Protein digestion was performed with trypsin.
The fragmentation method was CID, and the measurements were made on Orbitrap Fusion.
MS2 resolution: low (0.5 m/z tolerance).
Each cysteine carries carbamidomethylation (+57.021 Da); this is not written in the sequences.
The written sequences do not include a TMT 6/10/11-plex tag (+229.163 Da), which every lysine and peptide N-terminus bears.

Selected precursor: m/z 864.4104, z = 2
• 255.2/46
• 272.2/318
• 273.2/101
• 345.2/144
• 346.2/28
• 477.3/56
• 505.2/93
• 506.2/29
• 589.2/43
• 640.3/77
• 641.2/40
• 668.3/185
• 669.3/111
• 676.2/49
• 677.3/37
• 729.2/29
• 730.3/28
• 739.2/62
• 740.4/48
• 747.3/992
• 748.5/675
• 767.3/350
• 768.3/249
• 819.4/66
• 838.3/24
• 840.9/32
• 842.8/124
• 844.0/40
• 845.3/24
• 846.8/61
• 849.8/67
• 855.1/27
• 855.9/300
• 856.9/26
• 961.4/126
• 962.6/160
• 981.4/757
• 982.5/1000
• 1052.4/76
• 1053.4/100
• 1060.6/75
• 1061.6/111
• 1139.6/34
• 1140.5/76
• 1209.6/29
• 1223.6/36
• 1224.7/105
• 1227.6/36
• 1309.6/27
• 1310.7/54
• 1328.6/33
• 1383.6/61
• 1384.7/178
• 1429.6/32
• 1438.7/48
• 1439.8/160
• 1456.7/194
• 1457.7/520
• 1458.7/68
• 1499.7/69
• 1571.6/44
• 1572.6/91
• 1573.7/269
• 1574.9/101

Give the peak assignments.
y2 272.2
y5 589.2
y6 676.2
y7 747.3
y9 961.4
y10 1060.6
y11 1223.6
y12 1383.6
b1 345.2
b2 505.2
b3 668.3
b4 767.3
b6 981.4
b7 1052.4
b8 1139.6
b11 1456.7
y2-NH3 255.2
y8-NH3 845.3
b10-H2O 1309.6
b11-H2O 1438.7
a2 477.3
a3 640.3
b2 M+1 506.2

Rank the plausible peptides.
DCYVVDASSTEPR
Confidence: 99%

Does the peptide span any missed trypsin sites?
No missed cleavages.

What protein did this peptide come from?
E3 ubiquitin-protein ligase HERC2 (PAPYR_6903, A0ABQ8UH86), residues 3881 to 3893.

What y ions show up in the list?
y2, y5, y6, y7, y9, y10, y11 and y12.

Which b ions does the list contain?
b1, b2, b3, b4, b6, b7, b8 and b11.